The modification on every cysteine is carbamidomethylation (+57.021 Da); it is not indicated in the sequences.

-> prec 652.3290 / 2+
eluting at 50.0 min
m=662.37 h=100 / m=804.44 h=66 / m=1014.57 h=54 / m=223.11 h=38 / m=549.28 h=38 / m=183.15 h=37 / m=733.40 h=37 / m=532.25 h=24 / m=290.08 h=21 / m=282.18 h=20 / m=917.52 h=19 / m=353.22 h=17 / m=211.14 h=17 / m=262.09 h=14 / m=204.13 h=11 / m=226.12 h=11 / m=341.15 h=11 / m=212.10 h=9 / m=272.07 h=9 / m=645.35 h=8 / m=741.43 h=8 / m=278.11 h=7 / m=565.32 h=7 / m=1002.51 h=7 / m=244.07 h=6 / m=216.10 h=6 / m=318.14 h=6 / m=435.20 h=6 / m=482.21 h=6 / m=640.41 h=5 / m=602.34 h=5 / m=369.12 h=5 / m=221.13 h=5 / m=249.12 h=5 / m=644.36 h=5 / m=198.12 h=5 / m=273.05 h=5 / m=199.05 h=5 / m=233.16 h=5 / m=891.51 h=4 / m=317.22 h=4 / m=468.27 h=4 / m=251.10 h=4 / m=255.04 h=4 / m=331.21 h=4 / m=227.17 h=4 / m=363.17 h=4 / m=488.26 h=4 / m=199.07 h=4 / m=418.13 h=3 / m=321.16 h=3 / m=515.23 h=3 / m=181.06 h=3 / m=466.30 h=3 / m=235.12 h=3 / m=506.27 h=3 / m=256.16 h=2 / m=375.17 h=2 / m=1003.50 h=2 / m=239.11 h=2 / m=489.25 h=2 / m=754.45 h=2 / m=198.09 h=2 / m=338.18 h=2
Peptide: ECPLAALPNYR (prob. 99%)
Monoisotopic mass: 1302.6391 Da
Mass error: +3.4 ppm
Order taken from the database: E1-C2, A6-L7, P8-N9, Y10-R11
Interpreted peaks:
804.44	y7+
1014.57	y9+
549.28	y4+
183.15	PL-CO internal
733.40	y6+
532.25	y4-NH3+
290.08	b2+
282.18	PLA internal
917.52	y8+
353.22	PLAA internal
211.14	PL internal
262.09	a2+
212.10	PN internal
272.07	b2-H2O+
278.11	NY internal
435.20	y3-NH3+
482.21	b4-H2O+
369.12	b3-H2O+
321.16	y2-NH3+
466.30	PLAAL internal
256.16	LAA internal
375.17	PNY internal
338.18	y2+

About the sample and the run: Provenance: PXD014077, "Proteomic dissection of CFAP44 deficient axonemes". Origin (species): Leishmania mexicana MHOM/GT/2001/U1103. Conditions of this sample: strain: MHOM/GT/2001/U1103 Cas9 T7; material: flagellar skeletons (axonemes) of promastigotes; genotype: parental (Cas9 T7); extract: detergent- and salt-insoluble flagellar skeleton fraction. The protein sample was treated with trypsin for digestion. Spectra were acquired by HCD fragmentation; the instrument was Q Exactive.